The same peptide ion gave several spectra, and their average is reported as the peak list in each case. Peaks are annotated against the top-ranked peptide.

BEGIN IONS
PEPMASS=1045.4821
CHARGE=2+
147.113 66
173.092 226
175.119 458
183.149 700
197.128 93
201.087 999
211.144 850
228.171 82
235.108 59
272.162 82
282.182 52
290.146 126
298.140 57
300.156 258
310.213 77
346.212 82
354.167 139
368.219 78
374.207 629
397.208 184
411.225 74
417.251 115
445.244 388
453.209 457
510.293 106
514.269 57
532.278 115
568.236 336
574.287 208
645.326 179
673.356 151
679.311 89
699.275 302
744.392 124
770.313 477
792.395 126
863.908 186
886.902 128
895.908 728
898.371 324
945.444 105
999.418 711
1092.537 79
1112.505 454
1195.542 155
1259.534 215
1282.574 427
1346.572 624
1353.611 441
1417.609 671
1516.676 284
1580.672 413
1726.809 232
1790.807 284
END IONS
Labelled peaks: 175.119 y1; 290.146 y2; 453.209 y3; 568.236 y4; 699.275 y5; 770.313 y6; 898.371 y7; 999.418 y8; 1112.505 y9; 1259.534 y10; 1346.572 y11; 1417.609 y12; 1580.672 y13; 1790.807 y15; 895.908 y15^2; 945.444 y16^2; 201.087 b2; 300.156 b3; 397.208 b4; 510.293 b5; 673.356 b6; 744.392 b7; 1195.542 y10-CH4SO; 1282.574 y11-CH4SO; 1353.611 y12-CH4SO; 1516.676 y13-CH4SO; 1726.809 y15-CH4SO; 863.908 y15-CH4SO^2; 886.902 y15-H2O^2; 173.092 a2; 272.162 a3; 183.149 int. PL-CO; 197.128 int. VP; 211.144 int. PL; 235.108 int. YA; 310.213 int. VPL; 374.207 int. PLY; 445.244 int. PLYA; 532.278 int. PLYAS; 679.311 int. PLYASM(+15.99)
Putative peptide: AEVPLYASM(+15.99)LTQAMDYDR [confident]
Modifications: oxidation on M9 | Elemental formula: C90H140N22O31S2 | Share of listed intensity explained: 91% | Cleavages seen: 16 of 17 | From protein: Antigen 43 (flu, P39180) | Residues: 708-725 | Taxon: Escherichia coli | Order taken from the database: A1-E2

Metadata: Sample species: Escherichia coli. Acquired with HCD fragmentation.